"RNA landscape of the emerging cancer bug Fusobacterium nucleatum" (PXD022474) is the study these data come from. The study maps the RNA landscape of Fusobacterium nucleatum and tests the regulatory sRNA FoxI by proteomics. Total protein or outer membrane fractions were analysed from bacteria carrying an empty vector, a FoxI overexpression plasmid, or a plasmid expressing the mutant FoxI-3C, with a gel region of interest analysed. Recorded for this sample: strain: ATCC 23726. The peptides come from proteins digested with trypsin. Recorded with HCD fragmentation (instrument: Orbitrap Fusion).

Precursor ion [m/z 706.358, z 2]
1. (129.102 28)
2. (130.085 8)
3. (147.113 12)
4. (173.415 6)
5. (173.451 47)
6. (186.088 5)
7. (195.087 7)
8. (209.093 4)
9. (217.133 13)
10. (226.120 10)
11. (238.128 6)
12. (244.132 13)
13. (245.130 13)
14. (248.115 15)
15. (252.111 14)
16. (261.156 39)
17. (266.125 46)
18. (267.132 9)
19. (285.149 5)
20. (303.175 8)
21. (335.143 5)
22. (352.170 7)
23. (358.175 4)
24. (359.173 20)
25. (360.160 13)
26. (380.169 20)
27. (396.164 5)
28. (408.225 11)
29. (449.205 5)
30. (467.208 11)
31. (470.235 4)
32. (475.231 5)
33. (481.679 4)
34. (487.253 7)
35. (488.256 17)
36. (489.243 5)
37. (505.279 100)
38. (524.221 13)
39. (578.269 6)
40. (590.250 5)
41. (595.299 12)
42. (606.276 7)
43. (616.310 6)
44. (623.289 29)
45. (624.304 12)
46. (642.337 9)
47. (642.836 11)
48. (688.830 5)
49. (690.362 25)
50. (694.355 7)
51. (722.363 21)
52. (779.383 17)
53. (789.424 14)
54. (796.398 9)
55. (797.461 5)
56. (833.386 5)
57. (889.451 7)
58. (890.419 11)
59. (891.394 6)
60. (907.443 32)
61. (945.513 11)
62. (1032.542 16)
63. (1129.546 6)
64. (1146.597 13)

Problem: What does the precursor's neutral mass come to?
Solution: The m/z less the proton mass (1.00728), all multiplied by 2, is 1410.701 Da.

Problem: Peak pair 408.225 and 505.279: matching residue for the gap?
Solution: The residue matching the gap of 97.054 is proline (P), residue mass 97.053.

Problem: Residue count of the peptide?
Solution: It has 14 residues.

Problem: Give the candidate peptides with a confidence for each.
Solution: AGHNSGVVGQPFNK (prob. 99%)

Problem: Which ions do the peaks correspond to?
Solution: 129.102 = y1-H2O, 130.085 = y1-NH3, 147.113 = y1, 186.088 = internal GQ, 195.087 = internal GH, 217.133 = internal PF-CO, 226.120 = internal QP, 238.128 = a3, 244.132 = y2-NH3, 245.130 = internal PF, 248.115 = b3-H2O, 252.111 = internal HN, 261.156 = y2, 266.125 = b3, 358.175 = internal NSGV, 359.173 = internal PFN, 380.169 = b4, 396.164 = internal GHNS, 408.225 = y3, 467.208 = b5, 488.256 = y4-NH3, 505.279 = y4, 524.221 = b6, 595.299 = a7, 616.310 = y5-NH3, 623.289 = b7, 624.304 = b13-H2O++, 642.337 = y12++, 642.836 = y12++ isotope, 690.362 = y6, 722.363 = b8, 779.383 = b9, 789.424 = y7, 890.419 = b10-NH3, 907.443 = b10, 945.513 = y9, 1032.542 = y10, 1129.546 = y11-NH3, 1146.597 = y11